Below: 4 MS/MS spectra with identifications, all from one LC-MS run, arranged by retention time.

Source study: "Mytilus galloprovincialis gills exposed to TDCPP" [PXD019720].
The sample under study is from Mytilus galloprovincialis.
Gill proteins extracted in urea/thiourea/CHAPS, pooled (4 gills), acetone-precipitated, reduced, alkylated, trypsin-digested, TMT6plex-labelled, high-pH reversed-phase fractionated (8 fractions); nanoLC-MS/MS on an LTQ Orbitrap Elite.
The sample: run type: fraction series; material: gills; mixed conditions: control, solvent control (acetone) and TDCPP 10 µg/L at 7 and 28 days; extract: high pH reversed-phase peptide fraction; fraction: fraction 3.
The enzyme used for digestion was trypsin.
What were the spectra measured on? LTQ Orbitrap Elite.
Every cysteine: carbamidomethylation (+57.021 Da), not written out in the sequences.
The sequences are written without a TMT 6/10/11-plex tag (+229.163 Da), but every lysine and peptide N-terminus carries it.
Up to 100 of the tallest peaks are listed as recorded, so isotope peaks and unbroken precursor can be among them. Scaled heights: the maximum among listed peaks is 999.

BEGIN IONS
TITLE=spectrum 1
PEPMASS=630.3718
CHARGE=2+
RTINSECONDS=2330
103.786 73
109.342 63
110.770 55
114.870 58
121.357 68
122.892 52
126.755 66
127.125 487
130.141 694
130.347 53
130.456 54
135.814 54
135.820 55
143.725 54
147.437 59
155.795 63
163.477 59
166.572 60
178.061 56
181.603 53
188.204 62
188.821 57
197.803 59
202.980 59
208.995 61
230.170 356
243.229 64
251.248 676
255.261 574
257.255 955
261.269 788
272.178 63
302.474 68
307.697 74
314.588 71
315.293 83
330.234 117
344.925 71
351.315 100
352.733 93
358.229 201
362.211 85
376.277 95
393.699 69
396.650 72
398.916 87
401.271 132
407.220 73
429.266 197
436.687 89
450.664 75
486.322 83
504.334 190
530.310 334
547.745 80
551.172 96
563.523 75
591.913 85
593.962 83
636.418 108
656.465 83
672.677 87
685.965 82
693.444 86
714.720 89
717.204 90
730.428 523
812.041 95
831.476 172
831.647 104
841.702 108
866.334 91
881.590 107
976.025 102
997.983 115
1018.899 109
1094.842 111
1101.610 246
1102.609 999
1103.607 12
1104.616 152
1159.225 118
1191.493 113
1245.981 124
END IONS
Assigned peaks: reporter 127.125 | reporter 130.141 | whole tag 230.170 | a1 330.234 | b1 358.229 | y1 376.277 | a2 401.271 | b2 429.266 | y2-H2O 486.322 | y2 504.334 | b3 530.310 | y4 730.428 | y5 831.476
Interpretation: QATPEQK, 85%

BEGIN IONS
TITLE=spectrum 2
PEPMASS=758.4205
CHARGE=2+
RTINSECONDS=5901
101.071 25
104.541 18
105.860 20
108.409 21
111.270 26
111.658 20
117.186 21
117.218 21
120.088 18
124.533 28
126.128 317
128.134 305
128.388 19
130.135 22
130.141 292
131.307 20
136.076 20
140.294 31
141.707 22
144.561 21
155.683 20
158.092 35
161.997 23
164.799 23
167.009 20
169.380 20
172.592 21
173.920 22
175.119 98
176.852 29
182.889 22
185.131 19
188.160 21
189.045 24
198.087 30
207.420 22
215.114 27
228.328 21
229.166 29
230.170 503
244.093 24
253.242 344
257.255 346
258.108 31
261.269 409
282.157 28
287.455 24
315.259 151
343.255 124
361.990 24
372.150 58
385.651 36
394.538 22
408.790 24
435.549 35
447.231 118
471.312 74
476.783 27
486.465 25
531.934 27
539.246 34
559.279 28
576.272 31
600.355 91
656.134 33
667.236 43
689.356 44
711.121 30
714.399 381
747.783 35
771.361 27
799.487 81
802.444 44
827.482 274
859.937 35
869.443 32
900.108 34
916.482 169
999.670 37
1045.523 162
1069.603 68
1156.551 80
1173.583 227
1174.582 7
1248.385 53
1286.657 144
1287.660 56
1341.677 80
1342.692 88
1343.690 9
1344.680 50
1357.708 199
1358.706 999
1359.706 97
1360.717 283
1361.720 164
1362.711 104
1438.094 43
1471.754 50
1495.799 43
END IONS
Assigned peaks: imm. Q 101.071 | reporter 126.128 | reporter 128.134 | reporter 130.135 | reporter 130.141 | y1-NH3 158.092 | y1 175.119 | y2-NH3 215.114 | whole tag 230.170 | a1 315.259 | b1 343.255 | internal QEN 372.150 | y4 447.231 | b2 471.312 | y5 576.272 | b3 600.355 | y6 689.356 | b4 714.399 | a5 799.487 | y7 802.444 | b5 827.482 | y8 916.482 | y9 1045.523 | b7 1069.603 | y10-NH3 1156.551 | y10 1173.583 | y10 isotope 1174.582
Interpretation: IQENIIESQGR, 99%

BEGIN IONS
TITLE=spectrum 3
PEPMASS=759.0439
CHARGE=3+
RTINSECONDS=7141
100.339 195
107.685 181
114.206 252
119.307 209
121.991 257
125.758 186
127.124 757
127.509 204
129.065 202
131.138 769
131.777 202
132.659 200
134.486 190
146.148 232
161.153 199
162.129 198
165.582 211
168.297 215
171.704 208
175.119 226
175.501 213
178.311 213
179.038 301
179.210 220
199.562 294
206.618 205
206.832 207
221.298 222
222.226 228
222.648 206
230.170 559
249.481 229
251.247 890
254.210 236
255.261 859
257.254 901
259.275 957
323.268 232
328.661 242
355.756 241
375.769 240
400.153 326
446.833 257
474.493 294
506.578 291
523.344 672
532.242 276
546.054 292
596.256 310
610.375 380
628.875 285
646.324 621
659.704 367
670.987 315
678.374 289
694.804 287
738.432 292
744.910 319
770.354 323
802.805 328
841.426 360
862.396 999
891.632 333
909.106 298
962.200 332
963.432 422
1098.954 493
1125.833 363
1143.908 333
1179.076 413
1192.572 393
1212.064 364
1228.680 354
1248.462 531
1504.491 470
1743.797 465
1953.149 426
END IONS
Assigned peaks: reporter 127.124 | reporter 131.138 | whole tag 230.170 | y2 523.344 | y3 610.375 | b4 646.324 | y4 738.432 | b6 862.396
Interpretation: ETADTDTAEQVM[Oxidation]QSFK, 90%

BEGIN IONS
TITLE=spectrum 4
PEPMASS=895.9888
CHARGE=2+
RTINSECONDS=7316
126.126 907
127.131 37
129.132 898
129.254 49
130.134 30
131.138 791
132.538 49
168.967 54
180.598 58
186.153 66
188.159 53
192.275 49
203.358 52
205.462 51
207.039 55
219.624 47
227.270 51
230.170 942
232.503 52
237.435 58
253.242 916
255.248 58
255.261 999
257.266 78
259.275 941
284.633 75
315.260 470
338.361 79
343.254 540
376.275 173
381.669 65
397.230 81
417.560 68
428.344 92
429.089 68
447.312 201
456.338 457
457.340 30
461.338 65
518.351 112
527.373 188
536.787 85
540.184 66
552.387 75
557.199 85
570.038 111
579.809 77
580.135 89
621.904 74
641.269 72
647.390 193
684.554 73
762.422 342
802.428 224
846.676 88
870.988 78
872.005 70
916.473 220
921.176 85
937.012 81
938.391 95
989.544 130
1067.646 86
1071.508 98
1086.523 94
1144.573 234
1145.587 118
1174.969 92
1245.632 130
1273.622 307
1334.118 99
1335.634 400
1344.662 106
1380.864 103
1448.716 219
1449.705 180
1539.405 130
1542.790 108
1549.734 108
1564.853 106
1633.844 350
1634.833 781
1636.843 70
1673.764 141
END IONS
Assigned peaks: reporter 126.126 | reporter 127.131 | reporter 129.132 | reporter 130.134 | reporter 131.138 | whole tag 230.170 | a1 315.260 | b1 343.254 | y1 376.275 | a2 428.344 | y2 447.312 | b2 456.338 | b2 isotope 457.340 | y3 518.351 | b3 527.373 | y4 647.390 | y5 762.422 | b5 802.428 | b6 916.473 | y7 989.544 | b8 1144.573 | a9 1245.632 | b9 1273.622 | y10 1335.634 | b10 1344.662 | y11 1448.716
Interpretation: IIACDNLDEAAK, 99%